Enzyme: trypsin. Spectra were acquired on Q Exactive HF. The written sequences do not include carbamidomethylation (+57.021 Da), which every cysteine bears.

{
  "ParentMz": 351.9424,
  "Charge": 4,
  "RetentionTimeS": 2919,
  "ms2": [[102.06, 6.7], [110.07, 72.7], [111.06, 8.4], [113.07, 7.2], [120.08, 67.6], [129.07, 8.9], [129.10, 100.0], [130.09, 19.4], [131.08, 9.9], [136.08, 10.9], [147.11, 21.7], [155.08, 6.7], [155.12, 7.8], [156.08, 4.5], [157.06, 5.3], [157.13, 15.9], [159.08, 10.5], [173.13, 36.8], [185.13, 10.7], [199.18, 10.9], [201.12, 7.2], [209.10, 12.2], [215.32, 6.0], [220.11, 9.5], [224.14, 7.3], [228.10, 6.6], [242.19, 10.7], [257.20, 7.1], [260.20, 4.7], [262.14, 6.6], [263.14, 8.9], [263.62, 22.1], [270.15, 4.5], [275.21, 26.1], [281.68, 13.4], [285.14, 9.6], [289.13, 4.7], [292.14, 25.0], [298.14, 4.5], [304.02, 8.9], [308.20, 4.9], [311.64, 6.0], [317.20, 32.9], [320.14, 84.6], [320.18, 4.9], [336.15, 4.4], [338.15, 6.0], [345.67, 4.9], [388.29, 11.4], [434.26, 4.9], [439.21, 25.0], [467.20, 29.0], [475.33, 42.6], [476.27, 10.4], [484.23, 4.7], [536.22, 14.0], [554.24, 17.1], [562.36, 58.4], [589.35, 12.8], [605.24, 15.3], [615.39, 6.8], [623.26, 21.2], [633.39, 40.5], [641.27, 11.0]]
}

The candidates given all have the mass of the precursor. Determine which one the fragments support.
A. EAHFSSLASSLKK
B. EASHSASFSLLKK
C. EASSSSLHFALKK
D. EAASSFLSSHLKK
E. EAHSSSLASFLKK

EAHFSSLASSLKK, option A. How many b and y ions match? 9 for A, 3 for B, 3 for C, 3 for D and 4 for E.

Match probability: 99%
Peak assignments: 102.06 a(1) | 110.07 immonium H | 120.08 immonium F | 129.10 y(1)-H2O | 130.09 y(1)-NH3 | 131.08 internal AS-CO | 147.11 y(1) | 157.13 internal LA-CO | 159.08 internal AS | 173.13 internal SL-CO | 185.13 internal LA | 201.12 internal SL | 209.10 internal AH | 242.19 internal LK | 257.20 y(2)-H2O | 275.21 y(2) | 281.68 y(5)²⁺ | 285.14 internal HF | 308.20 y(6)-H2O²⁺ | 317.20 y(6)²⁺ | 320.14 b(3)-H2O | 338.15 b(3) | 388.29 y(3) | 467.20 b(4)-H2O | 475.33 y(4) | 554.24 b(5)-H2O | 562.36 y(5) | 615.39 y(6)-H2O | 633.39 y(6) | 641.27 b(6)-H2O